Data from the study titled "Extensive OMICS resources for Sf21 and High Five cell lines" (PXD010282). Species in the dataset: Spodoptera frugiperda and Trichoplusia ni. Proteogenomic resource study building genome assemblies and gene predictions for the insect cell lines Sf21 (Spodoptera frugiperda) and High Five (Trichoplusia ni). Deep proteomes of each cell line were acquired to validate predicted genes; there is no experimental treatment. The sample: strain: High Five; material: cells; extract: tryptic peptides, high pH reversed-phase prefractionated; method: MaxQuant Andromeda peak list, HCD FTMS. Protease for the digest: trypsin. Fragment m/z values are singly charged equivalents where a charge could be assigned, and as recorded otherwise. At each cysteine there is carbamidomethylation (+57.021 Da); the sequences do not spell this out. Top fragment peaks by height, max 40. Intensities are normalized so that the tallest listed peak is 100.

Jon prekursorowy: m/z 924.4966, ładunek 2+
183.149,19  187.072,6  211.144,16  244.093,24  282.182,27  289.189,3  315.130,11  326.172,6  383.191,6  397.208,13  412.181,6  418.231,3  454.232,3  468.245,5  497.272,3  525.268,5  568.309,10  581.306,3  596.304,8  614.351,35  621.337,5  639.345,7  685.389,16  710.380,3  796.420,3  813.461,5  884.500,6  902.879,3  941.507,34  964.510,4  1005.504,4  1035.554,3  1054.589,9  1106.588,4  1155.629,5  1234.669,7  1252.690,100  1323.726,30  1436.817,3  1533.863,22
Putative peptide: DAGAPIAPTIGAQAPVEAAK
Confidence: high
Mods: none | Chemical formula: C81H134N22O27 | Monoisotopic mass: 1846.9789 Da | Precursor mass error: -0.1 ppm | Bond coverage: 15 of 19 | Protein: Sialomucin core protein 24-like (LOC113505850, A0A7E5WW28) | Measured neutral mass: 1846.979 Da | Stretches of unproven order: D1-A2, P15-V16, A18-K20
Assigned peaks: 289.189 is y(3) +AAK, 418.231 is y(4) +E, 614.351 is y(6) +PV, 685.389 is y(7) +A, 941.507 is y(10) +GAQ, 1054.589 is y(11) +I, 1155.629 is y(12) +T, 1252.690 is y(13) +P, 1323.726 is y(14) +A, 1436.817 is y(15) +I, 1533.863 is y(16) +P, 187.072 is b(2) +DA, 244.093 is b(3) +G, 315.130 is b(4) +A, 412.181 is b(5) +P, 525.268 is b(6) +I, 596.304 is b(7) +A, 964.510 is b(11), 1035.554 is b(12) +A, 796.420 is y(8)-NH3, 1234.669 is y(13)-H2O, 497.272 is a(6), 568.309 is a(7), 183.149 is PI-CO internal, 211.144 is PI internal, 282.182 is API internal, 326.172 is PVE internal, 397.208 is APVE internal, 468.245 is PVEAA internal